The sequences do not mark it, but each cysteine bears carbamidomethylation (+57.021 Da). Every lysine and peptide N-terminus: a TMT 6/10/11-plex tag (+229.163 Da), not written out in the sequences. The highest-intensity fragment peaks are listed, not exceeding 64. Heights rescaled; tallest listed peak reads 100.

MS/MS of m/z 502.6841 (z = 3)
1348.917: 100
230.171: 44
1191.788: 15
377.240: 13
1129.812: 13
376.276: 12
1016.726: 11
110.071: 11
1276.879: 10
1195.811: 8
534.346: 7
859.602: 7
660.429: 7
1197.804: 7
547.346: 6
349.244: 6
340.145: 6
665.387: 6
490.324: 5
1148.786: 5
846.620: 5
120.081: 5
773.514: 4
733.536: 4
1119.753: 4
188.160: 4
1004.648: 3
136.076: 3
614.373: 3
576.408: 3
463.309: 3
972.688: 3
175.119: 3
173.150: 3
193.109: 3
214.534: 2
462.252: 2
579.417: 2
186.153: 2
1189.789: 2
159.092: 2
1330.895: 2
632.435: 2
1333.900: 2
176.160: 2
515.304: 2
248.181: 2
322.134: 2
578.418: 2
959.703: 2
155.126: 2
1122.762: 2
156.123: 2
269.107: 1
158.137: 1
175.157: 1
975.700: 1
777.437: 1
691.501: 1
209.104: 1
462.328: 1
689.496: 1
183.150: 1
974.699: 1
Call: FLGLIKK, 90%; or FLGLLKK, 5%
Leucine and isoleucine cannot be told apart here.
Chemical formula: C65[13C]12H131N12[15N]3O14
Monoisotopic mass: 1505.0314 Da
Precursor mass error: -0.6 ppm
Intensity explained: 35%
Bonds covered: 6 of 6
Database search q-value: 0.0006
Precursor neutral mass: 1505.030 Da
Identified fragments, taking the likeliest candidate: {"Imm-F": 120.081, "intact tag": 230.171, "a1": 349.244, "y1": 376.276, "b1": 377.240, "a2": 462.328, "b2": 490.324, "b3": 547.346, "a4": 632.435, "b4": 660.429, "y2": 733.536, "b5": 773.514, "y3": 846.620, "y4": 959.703, "y5": 1016.726, "y6": 1129.812}

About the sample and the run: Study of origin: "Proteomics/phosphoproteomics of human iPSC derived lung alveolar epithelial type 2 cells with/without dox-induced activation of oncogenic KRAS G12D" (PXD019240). The analysed material came from Homo sapiens. The proteins had been digested by trypsin. Note that the instrument was Q Exactive HF-X. Multiply charged fragments may be listed at their singly charged m/z, since the data were charge-deconvoluted.